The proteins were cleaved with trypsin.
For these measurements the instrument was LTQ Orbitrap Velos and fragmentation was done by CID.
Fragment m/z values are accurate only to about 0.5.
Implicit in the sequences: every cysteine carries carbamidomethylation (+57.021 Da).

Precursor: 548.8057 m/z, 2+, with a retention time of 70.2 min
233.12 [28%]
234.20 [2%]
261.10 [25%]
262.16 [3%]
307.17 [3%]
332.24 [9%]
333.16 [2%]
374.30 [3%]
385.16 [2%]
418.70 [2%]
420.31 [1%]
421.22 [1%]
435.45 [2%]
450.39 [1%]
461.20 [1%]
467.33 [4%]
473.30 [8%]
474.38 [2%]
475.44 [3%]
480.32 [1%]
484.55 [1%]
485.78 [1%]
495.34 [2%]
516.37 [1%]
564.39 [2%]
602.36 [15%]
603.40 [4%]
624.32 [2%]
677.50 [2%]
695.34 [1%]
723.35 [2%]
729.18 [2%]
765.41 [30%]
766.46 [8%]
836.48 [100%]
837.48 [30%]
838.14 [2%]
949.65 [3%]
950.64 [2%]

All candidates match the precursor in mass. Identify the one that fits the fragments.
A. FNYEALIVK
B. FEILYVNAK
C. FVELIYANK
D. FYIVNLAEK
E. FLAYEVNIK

Option E, FLAYEVNIK. Matched b and y ions by option: 5 for A, 5 for B, 9 for C, 3 for D and 13 for E.

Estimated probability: 99%
Interpreted peaks: 233.12 (a2) | 261.10 (b2) | 332.24 (b3) | 374.30 (y3) | 467.33 (a4) | 473.30 (y4) | 474.38 (y4 M+1) | 475.44 (y8 2+) | 495.34 (b4) | 602.36 (y5) | 603.40 (y5 M+1) | 624.32 (b5) | 723.35 (b6) | 765.41 (y6) | 766.46 (y6 M+1) | 836.48 (y7) | 837.48 (b7) | 949.65 (y8)